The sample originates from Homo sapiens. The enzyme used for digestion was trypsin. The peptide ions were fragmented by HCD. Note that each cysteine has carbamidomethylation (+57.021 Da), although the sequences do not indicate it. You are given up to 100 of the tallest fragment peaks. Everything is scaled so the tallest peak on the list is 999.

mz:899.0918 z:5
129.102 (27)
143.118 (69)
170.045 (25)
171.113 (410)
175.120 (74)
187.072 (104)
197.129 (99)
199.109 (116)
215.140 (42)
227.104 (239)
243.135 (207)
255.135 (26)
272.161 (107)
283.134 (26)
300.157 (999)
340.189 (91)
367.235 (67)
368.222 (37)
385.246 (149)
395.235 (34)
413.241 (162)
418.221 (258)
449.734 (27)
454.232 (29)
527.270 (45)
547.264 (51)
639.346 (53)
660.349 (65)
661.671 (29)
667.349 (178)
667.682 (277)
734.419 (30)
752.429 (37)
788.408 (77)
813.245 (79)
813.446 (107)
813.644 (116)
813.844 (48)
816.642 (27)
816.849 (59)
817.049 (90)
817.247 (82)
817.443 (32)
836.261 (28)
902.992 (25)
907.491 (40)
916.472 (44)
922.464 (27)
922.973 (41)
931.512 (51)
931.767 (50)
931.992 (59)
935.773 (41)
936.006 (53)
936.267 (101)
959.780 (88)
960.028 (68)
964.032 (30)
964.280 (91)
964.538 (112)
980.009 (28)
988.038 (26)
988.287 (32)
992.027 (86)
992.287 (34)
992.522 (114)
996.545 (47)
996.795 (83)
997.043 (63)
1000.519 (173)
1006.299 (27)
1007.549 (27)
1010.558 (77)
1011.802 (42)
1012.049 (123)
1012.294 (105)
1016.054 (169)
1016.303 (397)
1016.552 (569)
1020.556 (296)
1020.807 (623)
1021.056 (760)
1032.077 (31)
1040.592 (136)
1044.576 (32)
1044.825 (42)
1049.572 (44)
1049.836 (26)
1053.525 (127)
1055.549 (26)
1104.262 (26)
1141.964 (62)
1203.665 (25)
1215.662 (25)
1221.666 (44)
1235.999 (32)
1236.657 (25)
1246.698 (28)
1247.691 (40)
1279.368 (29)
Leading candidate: LGELPEINGKLVKSIFRVVFHDRRLQYTEHQQLEGWR
Confidence in the match: 0.90
Elemental formula: C204H320N60O55 | Monoisotopic mass: 4490.4088 Da | Precursor mass error: +3.1 ppm | Share of listed intensity explained: 34% | Bond coverage: 13 of 36 | Protein match: Alpha-globin transcription factor CP2 (TFCP2, Q12800) | Position in protein: 105-141 | Organism: Homo sapiens | Measured neutral mass: 4490.423 Da | Stretches of unproven order: L1-G2, P5-I7, N8-D22, R24-E29, G35-W36
Interpreted peaks:
  143.118 a2
  171.113 b2
  175.120 y1
  272.161 a3
  300.157 b3
  340.189 ELP internal
  385.246 a4
  395.235 b4-H2O
  413.241 b4
  418.221 y3
  449.734 y7-H2O^2
  454.232 PEIN internal
  527.270 y8^2
  547.264 y4
  639.346 PEINGK internal
  660.349 y5
  667.349 y15^3
  667.682 y15^3 13C
  734.419 b7-H2O
  752.429 b7
  788.408 y6
  916.472 y7
  922.464 y14^2
  922.973 y14^2 13C
  1000.519 y15^2
  1053.525 y8